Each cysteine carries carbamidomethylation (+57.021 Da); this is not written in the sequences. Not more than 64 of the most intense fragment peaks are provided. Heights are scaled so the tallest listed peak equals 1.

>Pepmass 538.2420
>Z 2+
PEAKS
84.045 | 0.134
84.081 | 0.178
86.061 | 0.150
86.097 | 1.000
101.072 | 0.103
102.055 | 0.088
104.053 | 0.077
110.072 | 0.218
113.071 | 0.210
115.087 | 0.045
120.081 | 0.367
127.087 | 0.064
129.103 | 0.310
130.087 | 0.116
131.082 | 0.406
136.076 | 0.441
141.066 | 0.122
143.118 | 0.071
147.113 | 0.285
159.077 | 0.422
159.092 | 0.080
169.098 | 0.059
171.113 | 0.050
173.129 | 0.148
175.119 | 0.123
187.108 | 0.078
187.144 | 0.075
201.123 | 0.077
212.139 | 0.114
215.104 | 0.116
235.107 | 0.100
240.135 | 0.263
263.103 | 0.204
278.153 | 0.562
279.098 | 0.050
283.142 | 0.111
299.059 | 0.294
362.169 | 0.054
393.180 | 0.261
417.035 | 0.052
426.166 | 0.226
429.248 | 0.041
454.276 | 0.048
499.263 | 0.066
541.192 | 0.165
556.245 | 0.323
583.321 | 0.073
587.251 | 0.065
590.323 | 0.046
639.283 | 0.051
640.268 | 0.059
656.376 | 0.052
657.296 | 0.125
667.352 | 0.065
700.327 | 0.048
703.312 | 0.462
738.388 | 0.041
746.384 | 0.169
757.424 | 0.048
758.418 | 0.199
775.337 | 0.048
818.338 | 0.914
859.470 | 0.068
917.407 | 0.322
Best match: GTVDFYDMK
Estimated confidence: high, 99%
Monoisotopic mass: 1074.4692 Da | Precursor error: +0.2 ppm | Explained intensity: 62% | Bond coverage: 7 of 8 | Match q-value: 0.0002
Annotation: 84.081 is Imm-K-NH3, 104.053 is Imm-M, 120.081 is Imm-F, 129.103 is y(1)-H2O+, 130.087 is y(1)-NH3+, 131.082 is a(2)+, 136.076 is Imm-Y, 141.066 is b(2)-H2O+, 147.113 is y(1)+, 159.077 is b(2)+, 173.129 is internal TV-CO, 187.108 is internal VD-CO, 201.123 is internal TV, 215.104 is internal VD, 235.107 is internal DF-CO, 240.135 is b(3)-H2O+, 263.103 is internal DF, 278.153 is y(2)+, 279.098 is internal YD, 362.169 is internal VDF, 393.180 is y(3)+, 426.166 is internal DFY, 541.192 is internal DFYD, 556.245 is y(4)+, 703.312 is y(5)+, 818.338 is y(6)+, 917.407 is y(7)+

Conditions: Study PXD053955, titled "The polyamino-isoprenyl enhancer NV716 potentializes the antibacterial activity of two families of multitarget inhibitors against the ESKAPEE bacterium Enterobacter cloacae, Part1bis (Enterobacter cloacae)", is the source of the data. Sample species: Enterobacter cloacae. The sample: strain: ATCC 23355; material: cell lysate; extract: streptavidin enrichment of click-labelled proteins. Proteins were subjected to digestion with trypsin. Mass spectrometer used: Q Exactive Plus. Charge deconvolution was applied to those fragments whose charge was readable.